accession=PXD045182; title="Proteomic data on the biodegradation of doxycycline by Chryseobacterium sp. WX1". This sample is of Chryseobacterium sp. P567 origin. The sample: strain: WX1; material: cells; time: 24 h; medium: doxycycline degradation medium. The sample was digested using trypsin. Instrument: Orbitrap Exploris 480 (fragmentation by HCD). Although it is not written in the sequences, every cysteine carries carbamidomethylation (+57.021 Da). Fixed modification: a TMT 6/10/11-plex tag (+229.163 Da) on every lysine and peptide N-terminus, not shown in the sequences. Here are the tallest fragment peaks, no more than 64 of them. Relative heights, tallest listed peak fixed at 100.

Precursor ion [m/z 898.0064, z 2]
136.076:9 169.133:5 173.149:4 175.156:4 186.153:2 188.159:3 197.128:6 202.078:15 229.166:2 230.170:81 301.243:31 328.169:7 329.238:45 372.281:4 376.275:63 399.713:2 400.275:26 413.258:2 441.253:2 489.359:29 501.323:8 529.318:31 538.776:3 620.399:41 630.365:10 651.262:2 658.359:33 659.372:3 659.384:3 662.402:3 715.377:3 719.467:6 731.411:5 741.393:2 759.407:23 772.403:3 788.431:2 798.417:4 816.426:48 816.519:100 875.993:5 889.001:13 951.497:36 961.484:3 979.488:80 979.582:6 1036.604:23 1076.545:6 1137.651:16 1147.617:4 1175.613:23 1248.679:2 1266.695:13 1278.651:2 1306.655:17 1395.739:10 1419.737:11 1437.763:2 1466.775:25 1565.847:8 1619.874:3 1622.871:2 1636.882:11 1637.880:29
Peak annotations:
136.08 imm. Y
169.13 int. PV-CO
197.13 int. PV
230.17 intact tag
301.24 a1
328.17 int. PVM
329.24 b1
372.28 a2
376.28 y1
400.28 b2
441.25 int. PVMI
489.36 y2
501.32 a3
529.32 b3
620.40 y3
630.37 a4
658.36 b4
719.47 y4
731.41 a5
741.39 b5-H2O
759.41 b5
788.43 a6
798.42 b6-H2O
816.43 b6
816.52 y5
889.00 precursor-H2O++
951.50 a7
961.48 b7-H2O
979.49 b7
979.58 y6
1036.60 y7
1076.55 b8
1137.65 y8
1147.62 a9
1175.61 b9
1248.68 y9-H2O
1266.70 y9
1278.65 a10
1306.66 b10
1395.74 y10
1419.74 b11
1466.78 y11
Leading candidate: VAEETGYPVMIK (prob. 99%)
Theoretical neutral mass: 1794.0003 Da
Protein match: Biotin carboxylase (accC, A0A1Z3W569)